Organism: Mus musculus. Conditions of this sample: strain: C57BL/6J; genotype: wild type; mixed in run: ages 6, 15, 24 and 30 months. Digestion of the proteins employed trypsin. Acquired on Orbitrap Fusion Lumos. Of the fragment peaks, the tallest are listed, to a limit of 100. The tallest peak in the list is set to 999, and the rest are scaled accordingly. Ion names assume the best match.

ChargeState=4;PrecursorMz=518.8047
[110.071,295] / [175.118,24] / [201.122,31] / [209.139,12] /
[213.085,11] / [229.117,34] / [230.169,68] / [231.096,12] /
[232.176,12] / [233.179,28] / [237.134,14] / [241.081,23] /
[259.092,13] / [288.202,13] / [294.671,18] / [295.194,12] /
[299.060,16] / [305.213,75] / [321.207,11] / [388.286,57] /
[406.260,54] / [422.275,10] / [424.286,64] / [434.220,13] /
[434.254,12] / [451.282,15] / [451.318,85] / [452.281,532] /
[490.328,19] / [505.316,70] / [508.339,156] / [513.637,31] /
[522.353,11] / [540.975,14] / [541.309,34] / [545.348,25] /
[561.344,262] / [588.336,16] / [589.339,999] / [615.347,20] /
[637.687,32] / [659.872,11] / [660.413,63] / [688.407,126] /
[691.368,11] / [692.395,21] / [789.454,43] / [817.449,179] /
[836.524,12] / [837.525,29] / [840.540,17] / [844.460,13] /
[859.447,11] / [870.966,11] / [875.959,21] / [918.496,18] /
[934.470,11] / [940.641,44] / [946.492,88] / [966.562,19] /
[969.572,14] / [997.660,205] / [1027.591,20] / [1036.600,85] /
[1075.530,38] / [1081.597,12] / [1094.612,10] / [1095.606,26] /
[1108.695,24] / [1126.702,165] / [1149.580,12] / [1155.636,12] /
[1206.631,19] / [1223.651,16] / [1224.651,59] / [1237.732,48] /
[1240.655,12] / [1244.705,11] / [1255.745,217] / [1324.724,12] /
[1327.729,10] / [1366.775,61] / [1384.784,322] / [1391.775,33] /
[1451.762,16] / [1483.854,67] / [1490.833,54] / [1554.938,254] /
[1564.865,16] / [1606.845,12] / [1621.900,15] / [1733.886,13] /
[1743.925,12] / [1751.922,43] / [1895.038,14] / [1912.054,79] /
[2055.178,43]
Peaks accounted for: 110.071 -> H immonium, 201.122 -> internal VE-CO, 209.139 -> internal HV-CO, 229.117 -> internal VE, 231.096 -> internal EE-CO, 237.134 -> internal HV, 241.081 -> internal EE-H2O, 259.092 -> internal EE, 305.213 -> whole tag, 424.286 -> a1, 451.318 -> y1, 452.281 -> b1, 490.328 -> y2-H2O, 508.339 -> y2, 540.975 -> y9 3+, 561.344 -> a2, 589.339 -> b2, 660.413 -> a3, 688.407 -> b3, 789.454 -> a4, 817.449 -> b4, 918.496 -> a5, 940.641 -> y3, 946.492 -> b5, 997.660 -> y4, 1036.600 -> precursor 2+, 1075.530 -> b6, 1108.695 -> y5-H2O, 1126.702 -> y5, 1237.732 -> y6-H2O, 1255.745 -> y6, 1366.775 -> y7-H2O, 1384.784 -> y7, 1483.854 -> y8, 1564.865 -> b8
Suggested sequence: (tmtpro)-FHVEEEGK(tmtpro)GK(tmtpro)
Assignment confidence: confident, 99%
Mods: a TMTpro tag on the N-terminus, a TMTpro tag on K8 and a TMTpro tag on K10
Chemical formula: C75[13C]21H153N17[15N]6O26
Mass error: +0.6 ppm
Cleavages seen: 9 of 9
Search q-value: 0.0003
Measured neutral mass: 2071.190 Da